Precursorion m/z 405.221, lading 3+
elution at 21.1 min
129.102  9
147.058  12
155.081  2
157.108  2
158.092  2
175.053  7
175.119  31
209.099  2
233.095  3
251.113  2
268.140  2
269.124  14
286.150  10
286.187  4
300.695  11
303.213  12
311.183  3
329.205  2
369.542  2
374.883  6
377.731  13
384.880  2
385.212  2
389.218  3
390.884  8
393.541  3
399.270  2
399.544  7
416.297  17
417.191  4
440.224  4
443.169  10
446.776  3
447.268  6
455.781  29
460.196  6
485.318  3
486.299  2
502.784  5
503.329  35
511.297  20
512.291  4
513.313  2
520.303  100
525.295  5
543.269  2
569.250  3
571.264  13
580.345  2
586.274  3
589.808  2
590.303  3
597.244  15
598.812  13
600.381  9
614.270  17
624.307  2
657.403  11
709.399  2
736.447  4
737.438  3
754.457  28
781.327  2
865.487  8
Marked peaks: a1 at 147.058, int. PG at 155.081, y1-H2O at 157.108, y1-NH3 at 158.092, b1 at 175.053, y1 at 175.119, int. ER-H2O at 268.140, int. ER at 286.150, y2-NH3 at 286.187, y5++ at 300.695, y2 at 303.213, int. RPG at 311.183, y6++ at 329.205, y7++ at 377.731, y3-NH3 at 399.270, prec-NH3+++ at 399.544, y3 at 416.297, int. ERPG at 440.224, b3-NH3 at 443.169, y8-H2O++ at 446.776, y8-NH3++ at 447.268, y8++ at 455.781, b3 at 460.196, y4-H2O at 485.318, y4-NH3 at 486.299, y4 at 503.329, y9-H2O++ at 511.297, y9++ at 520.303, int. PGPSLK at 580.345, a5 at 586.274, b5-NH3 at 597.244, y5 at 600.381, b5 at 614.270, y6 at 657.403, y7-H2O at 736.447, y7 at 754.457, b7-NH3 at 781.327
Candidates:
#1 [+43.0058]-MERPGPSLKR	99%
Elemental formula: C50H88N18O15S; Calculated monoisotopic mass: 1212.6397 Da; Share of listed intensity explained: 78%; Bond coverage: 9 of 9; From protein: Inositol-3-phosphate synthase 1 (ISYNA1, Q9NPH2); Residues: 508-517; Residues the ladder does not order: none

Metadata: Organism(s): Homo sapiens. Recorded for this sample: clinical group: histologically normal; time: fetal; material: testis; extract: basic reversed-phase peptide fractionation; method: basic reversed-phase fractionation, LTQ Orbitrap Elite; fraction: 29. Protease used: trypsin. Ions fragmented via HCD.